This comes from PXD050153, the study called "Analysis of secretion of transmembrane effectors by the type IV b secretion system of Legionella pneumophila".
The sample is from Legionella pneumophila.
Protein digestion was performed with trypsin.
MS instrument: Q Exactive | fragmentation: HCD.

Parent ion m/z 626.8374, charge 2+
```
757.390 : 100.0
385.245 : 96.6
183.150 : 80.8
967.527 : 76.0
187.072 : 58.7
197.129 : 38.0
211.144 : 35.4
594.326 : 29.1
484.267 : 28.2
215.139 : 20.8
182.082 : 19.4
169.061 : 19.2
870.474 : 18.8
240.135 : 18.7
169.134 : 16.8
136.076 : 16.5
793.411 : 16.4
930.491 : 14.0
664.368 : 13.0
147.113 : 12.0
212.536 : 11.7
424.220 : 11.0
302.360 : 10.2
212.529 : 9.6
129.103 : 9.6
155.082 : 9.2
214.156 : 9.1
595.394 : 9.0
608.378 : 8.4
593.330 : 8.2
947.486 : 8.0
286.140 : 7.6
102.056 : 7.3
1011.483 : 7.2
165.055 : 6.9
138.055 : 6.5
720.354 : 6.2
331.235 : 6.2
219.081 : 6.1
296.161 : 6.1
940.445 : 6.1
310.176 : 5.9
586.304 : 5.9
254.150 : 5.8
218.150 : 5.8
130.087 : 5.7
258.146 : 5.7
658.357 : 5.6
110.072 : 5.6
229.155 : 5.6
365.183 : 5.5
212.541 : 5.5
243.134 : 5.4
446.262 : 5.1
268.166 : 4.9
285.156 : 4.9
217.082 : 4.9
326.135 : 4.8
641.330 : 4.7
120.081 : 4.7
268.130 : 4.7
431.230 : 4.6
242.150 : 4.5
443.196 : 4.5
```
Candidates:
#1 EGVPIYGLNYK (90%)
Mods: none | Intensity explained: 61% | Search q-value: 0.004 | Neutral mass: 1251.660 Da
Identified fragments: 102.056 = a1, 129.103 = y1-H2O, 130.087 = y1-NH3, 136.076 = imm Y, 147.113 = y1, 169.061 = b2-H2O, 169.134 = int. VP-CO, 183.150 = int. PI-CO, 187.072 = b2, 197.129 = int. VP, 211.144 = int. PI, 254.150 = int. GVP, 258.146 = a3, 268.130 = b3-H2O, 285.156 = int. GLN, 286.140 = b3, 310.176 = y2, 365.183 = b4-H2O, 424.220 = y3, 431.230 = int. PIYG, 484.267 = y8^2, 594.326 = y5, 641.330 = b6-H2O, 658.357 = int. PIYGLN, 757.390 = y6, 870.474 = y7, 967.527 = y8